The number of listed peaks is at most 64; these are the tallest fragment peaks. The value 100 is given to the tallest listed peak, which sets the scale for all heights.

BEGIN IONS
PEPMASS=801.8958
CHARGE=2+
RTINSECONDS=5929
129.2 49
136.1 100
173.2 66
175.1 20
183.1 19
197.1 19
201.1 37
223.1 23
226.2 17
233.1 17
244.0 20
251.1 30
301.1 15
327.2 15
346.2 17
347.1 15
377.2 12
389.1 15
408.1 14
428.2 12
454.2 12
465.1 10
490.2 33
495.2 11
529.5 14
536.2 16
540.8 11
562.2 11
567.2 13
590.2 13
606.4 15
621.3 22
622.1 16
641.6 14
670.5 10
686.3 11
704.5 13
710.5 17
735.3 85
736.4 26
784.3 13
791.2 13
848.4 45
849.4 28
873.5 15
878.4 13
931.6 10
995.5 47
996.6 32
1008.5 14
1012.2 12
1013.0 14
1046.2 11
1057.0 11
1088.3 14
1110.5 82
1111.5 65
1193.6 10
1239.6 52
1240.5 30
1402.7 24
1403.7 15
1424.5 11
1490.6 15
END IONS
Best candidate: LSYEDFLNMTITR
Posterior probability: 0.99
PTMs: none
Calculated mass: 1601.7759 Da
Observed mass: 1601.777 Da
Residues the ladder does not order: L1-S2, I11-T12
Assigned peaks:
m/z 175.1: y1 +R
m/z 389.1: y3 +IT
m/z 490.2: y4 +T
m/z 621.3: y5 +M
m/z 735.3: y6 +N
m/z 848.4: y7 +L
m/z 995.5: y8 +F
m/z 1110.5: y9 +D
m/z 1239.6: y10 +E
m/z 1402.7: y11 +Y
m/z 201.1: b2 +LS
m/z 183.1: b2-18
m/z 346.2: b3-18
m/z 590.2: b5-18
m/z 173.2: a2
m/z 465.1: a4
m/z 136.1: imm(Y)
m/z 736.4: y6 13C
m/z 849.4: y7 13C
m/z 996.6: y8 13C
m/z 1111.5: y9 13C
m/z 1240.5: y10 13C
m/z 1403.7: y11 13C

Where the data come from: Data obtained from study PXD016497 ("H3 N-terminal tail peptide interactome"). Sample species: Xenopus laevis. Sample conditions: material: egg extract; extract: biotinylated H3.3 N-terminal tail peptide pull-down, streptavidin beads. The digest was prepared with trypsin. For these measurements the instrument was Orbitrap Fusion and fragmentation was done by HCD. The fragment scans are low resolution (about ±0.5 m/z).